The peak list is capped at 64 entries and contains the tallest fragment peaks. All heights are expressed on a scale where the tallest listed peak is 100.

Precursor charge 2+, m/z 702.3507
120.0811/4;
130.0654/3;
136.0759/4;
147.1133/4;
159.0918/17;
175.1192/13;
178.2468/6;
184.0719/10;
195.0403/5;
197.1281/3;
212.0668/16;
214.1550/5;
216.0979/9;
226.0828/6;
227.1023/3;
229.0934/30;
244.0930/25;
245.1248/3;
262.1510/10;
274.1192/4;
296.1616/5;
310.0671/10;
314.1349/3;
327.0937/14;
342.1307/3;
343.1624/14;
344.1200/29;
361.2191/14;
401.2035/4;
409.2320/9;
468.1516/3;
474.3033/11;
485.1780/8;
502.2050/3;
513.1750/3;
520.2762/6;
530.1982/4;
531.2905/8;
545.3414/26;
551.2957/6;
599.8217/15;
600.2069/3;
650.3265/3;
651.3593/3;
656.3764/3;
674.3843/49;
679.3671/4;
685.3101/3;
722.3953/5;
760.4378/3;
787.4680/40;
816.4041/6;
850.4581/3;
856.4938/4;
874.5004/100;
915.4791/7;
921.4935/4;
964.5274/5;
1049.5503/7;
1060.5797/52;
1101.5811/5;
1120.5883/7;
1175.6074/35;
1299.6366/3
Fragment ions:
159.0918: imm(W)
175.1192: y1+
212.0668: b2-NH3+
229.0934: b2+
245.1248: y2-NH3+
262.1510: y2+
274.1192: internal WS
327.0937: b3-NH3+
344.1200: b3+
361.2191: y3+
401.2035: internal SIEA
474.3033: y4+
502.2050: a4+
513.1750: b4-NH3+
530.1982: b4+
545.3414: y5+
600.2069: b5-NH3+
656.3764: y6-H2O+
674.3843: y6+
787.4680: y7+
856.4938: y8-H2O+
874.5004: y8+
1060.5797: y9+
1175.6074: y10+
Putative peptide: NNDWSIEAIVSR (99%)
Modifications: none; Intensity explained: 66%; Cleavages seen: 10 of 11; Protein: RNA binding S1 (Moth_0352, Q2RLK3); Location: 21-32; Protein's organism: Moorella thermoacetica; Order taken from the database: none
Probable co-eluting peptide: QIAAWPDTVAGAAQALEPHR [z=3] - y3+ 409.2320, y5+ 651.3593, y6+ 722.3953, y7+ 850.4581, y8+ 921.4935, y10+ 1049.5503, y11+ 1120.5883

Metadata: This sample is of Moorella thermoacetica ATCC 39073 origin. Experimental condition: strain: ATCC 39073. Proteins were digested with trypsin. Run on Orbitrap Fusion Lumos, fragmented with HCD.